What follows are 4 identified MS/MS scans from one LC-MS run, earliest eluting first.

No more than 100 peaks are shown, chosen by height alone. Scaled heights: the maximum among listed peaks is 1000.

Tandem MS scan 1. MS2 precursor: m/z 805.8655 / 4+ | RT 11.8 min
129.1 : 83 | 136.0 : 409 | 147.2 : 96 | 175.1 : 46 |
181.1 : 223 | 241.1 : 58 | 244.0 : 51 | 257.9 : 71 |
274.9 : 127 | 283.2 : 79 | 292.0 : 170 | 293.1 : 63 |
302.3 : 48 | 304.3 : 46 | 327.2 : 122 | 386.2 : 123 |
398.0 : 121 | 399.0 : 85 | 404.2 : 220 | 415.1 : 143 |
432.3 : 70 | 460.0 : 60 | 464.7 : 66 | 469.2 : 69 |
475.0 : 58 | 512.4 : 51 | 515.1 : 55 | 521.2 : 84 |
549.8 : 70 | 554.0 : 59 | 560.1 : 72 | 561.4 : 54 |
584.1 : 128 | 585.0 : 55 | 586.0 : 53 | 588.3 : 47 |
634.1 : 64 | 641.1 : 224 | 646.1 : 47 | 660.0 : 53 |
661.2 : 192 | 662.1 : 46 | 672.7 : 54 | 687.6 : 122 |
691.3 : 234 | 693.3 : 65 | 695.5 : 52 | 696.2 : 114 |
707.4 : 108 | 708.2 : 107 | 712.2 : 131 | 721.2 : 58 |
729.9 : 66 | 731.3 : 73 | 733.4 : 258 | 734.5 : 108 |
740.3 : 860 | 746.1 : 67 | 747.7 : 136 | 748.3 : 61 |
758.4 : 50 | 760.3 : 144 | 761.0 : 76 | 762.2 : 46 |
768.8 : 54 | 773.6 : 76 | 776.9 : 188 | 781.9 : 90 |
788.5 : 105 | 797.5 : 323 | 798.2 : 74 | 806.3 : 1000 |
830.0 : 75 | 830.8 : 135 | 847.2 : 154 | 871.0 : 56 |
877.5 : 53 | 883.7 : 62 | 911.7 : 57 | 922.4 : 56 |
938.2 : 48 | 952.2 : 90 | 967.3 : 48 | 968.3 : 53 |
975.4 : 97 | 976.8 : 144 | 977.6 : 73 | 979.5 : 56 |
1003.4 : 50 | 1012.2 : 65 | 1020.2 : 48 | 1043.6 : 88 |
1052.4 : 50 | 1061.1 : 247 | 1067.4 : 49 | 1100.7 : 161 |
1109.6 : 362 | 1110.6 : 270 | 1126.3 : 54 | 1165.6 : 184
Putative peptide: YQPDNAADQPPNSYGQGHPNGQHISDKER
Match confidence: firm, 99%
Runners-up: n/a
Modifications: none
Theoretical neutral mass: 3219.4354 Da
What each peak is:
136.0: Imm-Y
304.3: y2
432.3: y3
641.1: y11++
740.3: y20+++
747.7: y6
760.3: b7
830.8: y15++
1061.1: y19++
1100.7: b10 or y20-H2O++
1109.6: y20++

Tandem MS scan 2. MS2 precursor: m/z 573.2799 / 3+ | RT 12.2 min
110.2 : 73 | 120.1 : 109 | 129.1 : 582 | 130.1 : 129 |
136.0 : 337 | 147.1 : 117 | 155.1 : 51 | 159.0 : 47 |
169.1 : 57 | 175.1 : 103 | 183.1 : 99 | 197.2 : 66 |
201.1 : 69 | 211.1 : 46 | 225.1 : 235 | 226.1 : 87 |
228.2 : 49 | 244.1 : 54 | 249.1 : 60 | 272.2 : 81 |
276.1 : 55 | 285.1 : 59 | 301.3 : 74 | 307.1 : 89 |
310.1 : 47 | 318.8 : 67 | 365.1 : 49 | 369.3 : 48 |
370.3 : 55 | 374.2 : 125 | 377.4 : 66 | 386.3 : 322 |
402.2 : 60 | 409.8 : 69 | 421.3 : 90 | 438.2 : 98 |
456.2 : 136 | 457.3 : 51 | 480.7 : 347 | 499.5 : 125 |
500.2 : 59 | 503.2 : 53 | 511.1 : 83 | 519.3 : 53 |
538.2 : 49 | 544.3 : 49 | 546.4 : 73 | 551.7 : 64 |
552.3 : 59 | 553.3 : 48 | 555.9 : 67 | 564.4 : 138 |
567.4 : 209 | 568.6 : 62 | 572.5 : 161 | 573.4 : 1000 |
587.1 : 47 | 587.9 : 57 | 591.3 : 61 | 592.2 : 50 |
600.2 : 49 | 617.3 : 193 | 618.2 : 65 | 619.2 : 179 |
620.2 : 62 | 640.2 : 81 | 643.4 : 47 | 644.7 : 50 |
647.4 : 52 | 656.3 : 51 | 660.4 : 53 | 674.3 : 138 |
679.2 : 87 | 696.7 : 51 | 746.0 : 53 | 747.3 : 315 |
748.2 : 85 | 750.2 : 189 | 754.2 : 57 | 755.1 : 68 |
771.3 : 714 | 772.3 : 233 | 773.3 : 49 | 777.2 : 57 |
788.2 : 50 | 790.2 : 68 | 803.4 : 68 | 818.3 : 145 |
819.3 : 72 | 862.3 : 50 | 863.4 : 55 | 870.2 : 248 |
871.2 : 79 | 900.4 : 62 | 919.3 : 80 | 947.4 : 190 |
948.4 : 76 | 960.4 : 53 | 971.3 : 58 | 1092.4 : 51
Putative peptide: RDPSYQAEPGNTINR
Match confidence: firm, 99%
Runners-up: n/a
Modifications: none
Theoretical neutral mass: 1716.8180 Da
What each peak is:
129.1: a1
136.0: Imm-Y
175.1: y1
244.1: a2
310.1: b5++
374.2: b6++
386.3: y7++
402.2: y3
409.8: b7++
456.2: b4
457.3: b4 iso1
503.2: y4
551.7: b10++
567.4: p-H2O+++
591.3: a5
600.2: y5-NH3
617.3: y5
618.2: y5 iso1
619.2: b5
620.2: b5 iso1
656.3: y6-H2O
674.3: y6
747.3: b6
748.2: b6 iso1
771.3: y7
818.3: b7
819.3: b7 iso1
900.4: y8
947.4: b8
948.4: b8 iso1

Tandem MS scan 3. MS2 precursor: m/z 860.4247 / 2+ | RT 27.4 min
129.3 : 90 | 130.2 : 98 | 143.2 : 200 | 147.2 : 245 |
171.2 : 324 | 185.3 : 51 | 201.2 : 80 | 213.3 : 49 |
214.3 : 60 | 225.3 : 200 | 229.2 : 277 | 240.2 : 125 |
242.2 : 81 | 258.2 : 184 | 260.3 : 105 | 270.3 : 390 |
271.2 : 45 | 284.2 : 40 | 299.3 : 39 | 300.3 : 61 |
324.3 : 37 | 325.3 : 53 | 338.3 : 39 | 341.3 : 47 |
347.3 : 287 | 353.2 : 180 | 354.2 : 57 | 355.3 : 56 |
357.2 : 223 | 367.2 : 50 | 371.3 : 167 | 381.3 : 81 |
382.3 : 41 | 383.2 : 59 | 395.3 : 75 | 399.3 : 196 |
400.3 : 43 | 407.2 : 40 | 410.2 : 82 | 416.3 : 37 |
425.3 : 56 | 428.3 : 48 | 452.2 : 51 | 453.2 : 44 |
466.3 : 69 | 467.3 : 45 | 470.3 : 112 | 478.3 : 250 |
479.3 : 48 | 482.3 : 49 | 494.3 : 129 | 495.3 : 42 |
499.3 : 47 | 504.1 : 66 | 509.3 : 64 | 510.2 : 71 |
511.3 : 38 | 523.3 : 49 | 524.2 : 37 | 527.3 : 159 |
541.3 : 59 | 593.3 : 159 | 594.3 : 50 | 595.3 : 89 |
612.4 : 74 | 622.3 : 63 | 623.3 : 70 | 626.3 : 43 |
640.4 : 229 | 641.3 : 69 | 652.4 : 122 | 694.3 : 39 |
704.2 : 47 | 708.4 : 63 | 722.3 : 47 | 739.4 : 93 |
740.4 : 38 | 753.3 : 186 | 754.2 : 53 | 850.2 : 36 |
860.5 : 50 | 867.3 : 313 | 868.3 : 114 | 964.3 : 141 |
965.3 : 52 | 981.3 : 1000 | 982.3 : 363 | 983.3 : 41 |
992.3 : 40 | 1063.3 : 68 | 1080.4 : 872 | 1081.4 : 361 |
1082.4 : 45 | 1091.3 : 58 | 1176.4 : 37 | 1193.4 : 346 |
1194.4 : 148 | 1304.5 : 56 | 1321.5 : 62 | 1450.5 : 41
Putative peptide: GLVEQLVNNC[Carbamidomethyl]DMSIK
Match confidence: firm, 99%
Runners-up: n/a
Modifications: carbamidomethylation on C10
Theoretical neutral mass: 1718.8331 Da
What each peak is:
143.2: a2
147.2: y1
171.2: b2
242.2: a3 or y2-H2O
260.3: y2
270.3: b3
347.3: y3
371.3: a4
381.3: b4-H2O
399.3: b4
400.3: b4 iso1
478.3: y4
479.3: y4 iso1
499.3: a5
509.3: b5-H2O
510.2: b5-NH3
527.3: b5
593.3: y5
594.3: y5 iso1
612.4: a6
622.3: b6-H2O
623.3: b6-NH3
640.4: b6
641.3: b6 iso1
652.4: y11-H2O++
739.4: b7
740.4: b7 iso1
753.3: y6
754.2: y6 iso1
867.3: y7
868.3: y7 iso1
964.3: y8-NH3
965.3: y8-NH3 iso1
981.3: y8
982.3: y8 iso1
1080.4: y9
1081.4: y9 iso1
1193.4: y10
1194.4: y10 iso1
1321.5: y11

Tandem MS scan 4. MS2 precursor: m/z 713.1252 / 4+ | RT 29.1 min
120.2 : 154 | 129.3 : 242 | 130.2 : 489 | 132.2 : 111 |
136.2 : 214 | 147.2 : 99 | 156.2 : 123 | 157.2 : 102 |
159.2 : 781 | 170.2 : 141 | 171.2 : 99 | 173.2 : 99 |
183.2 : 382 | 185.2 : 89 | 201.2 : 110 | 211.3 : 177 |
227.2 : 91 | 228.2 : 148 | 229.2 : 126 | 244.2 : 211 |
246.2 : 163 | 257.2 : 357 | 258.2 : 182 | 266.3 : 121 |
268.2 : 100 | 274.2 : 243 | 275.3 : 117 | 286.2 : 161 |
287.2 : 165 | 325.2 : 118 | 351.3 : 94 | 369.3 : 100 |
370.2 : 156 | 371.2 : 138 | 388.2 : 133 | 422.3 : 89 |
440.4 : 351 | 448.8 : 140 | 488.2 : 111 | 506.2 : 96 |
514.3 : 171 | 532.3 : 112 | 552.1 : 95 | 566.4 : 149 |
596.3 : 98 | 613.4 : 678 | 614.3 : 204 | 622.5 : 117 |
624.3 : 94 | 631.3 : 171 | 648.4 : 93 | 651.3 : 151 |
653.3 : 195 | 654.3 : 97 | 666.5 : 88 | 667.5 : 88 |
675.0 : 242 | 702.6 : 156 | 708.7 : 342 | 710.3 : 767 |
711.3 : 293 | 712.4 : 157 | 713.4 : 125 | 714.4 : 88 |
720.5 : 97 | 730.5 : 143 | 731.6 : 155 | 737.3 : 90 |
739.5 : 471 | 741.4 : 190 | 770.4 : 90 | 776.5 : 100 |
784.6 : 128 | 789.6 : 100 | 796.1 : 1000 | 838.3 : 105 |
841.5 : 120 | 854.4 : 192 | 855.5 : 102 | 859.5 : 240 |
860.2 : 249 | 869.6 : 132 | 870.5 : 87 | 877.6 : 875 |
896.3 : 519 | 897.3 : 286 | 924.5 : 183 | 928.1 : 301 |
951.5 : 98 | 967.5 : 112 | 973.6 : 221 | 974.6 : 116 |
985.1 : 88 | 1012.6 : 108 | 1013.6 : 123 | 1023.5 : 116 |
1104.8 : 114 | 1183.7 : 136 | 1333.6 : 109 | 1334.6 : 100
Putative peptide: WSPLGTYVVTFHKPGVAIWGGSSFQK
Match confidence: firm, 99%
Runners-up: n/a
Modifications: none
Theoretical neutral mass: 2848.4701 Da
What each peak is:
120.2: Imm-F
136.2: Imm-Y
147.2: y1
159.2: Imm-W
257.2: y2-H2O
274.2: b2
422.3: y3
448.8: y8++
596.3: y5
624.3: b6-H2O
653.3: y6
654.3: y6 iso1
667.5: y13++
708.7: p-H2O++++
710.3: y7
711.3: y7 iso1
731.6: y14++
896.3: y8
897.3: y8 iso1
973.6: y18++
1183.7: y22++
1333.6: y13
1334.6: y13 iso1

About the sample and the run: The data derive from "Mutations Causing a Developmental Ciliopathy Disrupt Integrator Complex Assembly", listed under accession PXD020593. Species in the dataset: Drosophila melanogaster and Homo sapiens. Nuclear extracts, anti-FLAG agarose immunoprecipitation, S-Trap digestion with trypsin; nanoLC-MS/MS on C18 PepMap column, Orbitrap Fusion, positive mode top-speed DDA with ion-trap CID MS/MS, label free. Proteins were proteolysed with trypsin. Spectrometer: Orbitrap Fusion. Fragments were measured at unit resolution, so match them within 0.5 m/z.